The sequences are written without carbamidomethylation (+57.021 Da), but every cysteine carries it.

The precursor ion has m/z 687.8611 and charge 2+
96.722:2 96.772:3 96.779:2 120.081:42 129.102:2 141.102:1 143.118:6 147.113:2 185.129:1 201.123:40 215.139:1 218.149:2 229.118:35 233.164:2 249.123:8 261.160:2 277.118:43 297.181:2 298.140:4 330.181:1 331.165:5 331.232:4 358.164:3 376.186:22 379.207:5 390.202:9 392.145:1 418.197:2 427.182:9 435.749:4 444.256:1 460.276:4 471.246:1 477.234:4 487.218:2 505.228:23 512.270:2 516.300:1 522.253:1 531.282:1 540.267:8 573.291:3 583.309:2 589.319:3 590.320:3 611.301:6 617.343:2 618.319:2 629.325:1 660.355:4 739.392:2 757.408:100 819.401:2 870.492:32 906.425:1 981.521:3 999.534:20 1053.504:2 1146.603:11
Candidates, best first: {"DLFELPAEELAK": "99%"}
PTMs: none
Chemical formula: C63H99N13O21
Monoisotopic mass: 1373.7078 Da
Mass error: -0.1 ppm
Intensity explained: 89%
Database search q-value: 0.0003
Residues whose order the peaks leave open: D1-L2
Interpreted peaks: immonium F = 120.081; y1-H2O = 129.102; y1 = 147.113; internal-LA = 185.129; a2 = 201.123; y2 = 218.149; b2 = 229.118; internal-LF-CO = 233.164; internal-FE-CO = 249.123; internal-LF = 261.160; internal-FE = 277.118; internal-PAE = 298.140; y3 = 331.232; b3 = 376.186; y7²⁺ = 379.207; internal-LFE = 390.202; internal-PAEE = 427.182; y8²⁺ = 435.749; y4 = 460.276; a4 = 477.234; b4-H2O = 487.218; b4 = 505.228; internal-PAEEL = 540.267; y5 = 589.319; internal-PAEELA = 611.301; y6 = 660.355; y7-H2O = 739.392; y7 = 757.408; y8 = 870.492; y9-H2O = 981.521; y9 = 999.534; y10 = 1146.603

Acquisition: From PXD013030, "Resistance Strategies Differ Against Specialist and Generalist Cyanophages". The sample: organism: Synechococcus; treatment: cyanophage infection. Protein cleavage by trypsin. Instrument and fragmentation method: Q Exactive, HCD.